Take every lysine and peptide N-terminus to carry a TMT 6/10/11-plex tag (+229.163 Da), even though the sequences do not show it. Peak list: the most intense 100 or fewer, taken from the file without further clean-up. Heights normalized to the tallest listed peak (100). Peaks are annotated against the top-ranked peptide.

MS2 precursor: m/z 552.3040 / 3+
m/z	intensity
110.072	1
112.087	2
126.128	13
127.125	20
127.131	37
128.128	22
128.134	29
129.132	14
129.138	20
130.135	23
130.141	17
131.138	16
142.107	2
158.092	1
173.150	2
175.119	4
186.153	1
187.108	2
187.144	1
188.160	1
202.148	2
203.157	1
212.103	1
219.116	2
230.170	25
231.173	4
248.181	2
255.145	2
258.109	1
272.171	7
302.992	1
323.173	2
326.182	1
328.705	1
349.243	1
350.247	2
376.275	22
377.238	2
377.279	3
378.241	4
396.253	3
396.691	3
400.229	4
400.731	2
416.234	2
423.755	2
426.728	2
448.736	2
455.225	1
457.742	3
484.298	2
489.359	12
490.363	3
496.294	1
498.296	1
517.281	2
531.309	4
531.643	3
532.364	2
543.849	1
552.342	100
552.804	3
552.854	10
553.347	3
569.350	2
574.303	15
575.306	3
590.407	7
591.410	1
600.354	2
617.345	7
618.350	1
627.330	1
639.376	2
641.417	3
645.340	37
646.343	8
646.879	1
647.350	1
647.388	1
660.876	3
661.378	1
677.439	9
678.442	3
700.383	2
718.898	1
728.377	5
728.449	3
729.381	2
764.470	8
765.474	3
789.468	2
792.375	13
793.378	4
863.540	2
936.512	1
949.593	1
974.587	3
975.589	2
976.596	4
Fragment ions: 376.275 is y1 +K | 489.359 is y2 +L | 590.407 is y3 +T | 677.439 is y4 +S | 764.470 is y5 +S | 863.540 is y6 +V | 416.234 is b2 +GE | 517.281 is b3 +T | 574.303 is b4 +G | 645.340 is b5 +A | 792.375 is b6 +M[+15.9949] | 423.755 is y6-NH3++ | 627.330 is b5-H2O | 728.377 is b6-CH4SO | 617.345 is a5 | 187.108 is internal VS | 230.170 is tag ion | 126.128 is reporter | 127.125 is reporter | 127.131 is reporter | 128.128 is reporter | 128.134 is reporter | 129.132 is reporter | 129.138 is reporter | 130.135 is reporter | 130.141 is reporter | 131.138 is reporter | 231.173 is tag ion iso1 | 377.279 is y1 iso1 | 490.363 is y2 iso1 | 575.306 is b4 iso1 | 591.410 is y3 iso1 | 618.350 is a5 iso1 | 646.343 is b5 iso1 | 647.350 is b5 iso2 | 678.442 is y4 iso1 | 729.381 is b6-CH4SO iso1 | 765.474 is y5 iso1 | 793.378 is b6 iso1
Suggested sequence: GETGAM[+15.9949]VSSTLK
Confidence: 99%
Formula: C64[13C]8H125N15[15N]2O24S
Precursor error: -6.7 ppm
Share of listed intensity explained: 64%
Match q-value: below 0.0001
Protein match: Ryanodine receptor 1 (RYR1, A0A3Q2ID92)
Organism: Equus caballus
Residues whose order the peaks leave open: G1-E2

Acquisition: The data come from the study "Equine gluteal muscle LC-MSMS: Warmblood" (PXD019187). Sampled organism(s): Equus caballus. Sample conditions: strain: Warmblood; material: gluteus medius muscle; mixed groups: myofibrillar myopathy and control horses in one TMT10 set; extract: RIPA buffer protein extract, tryptic peptides. Digestion of the proteins employed trypsin. Mass spectrometer used: Q Exactive HF.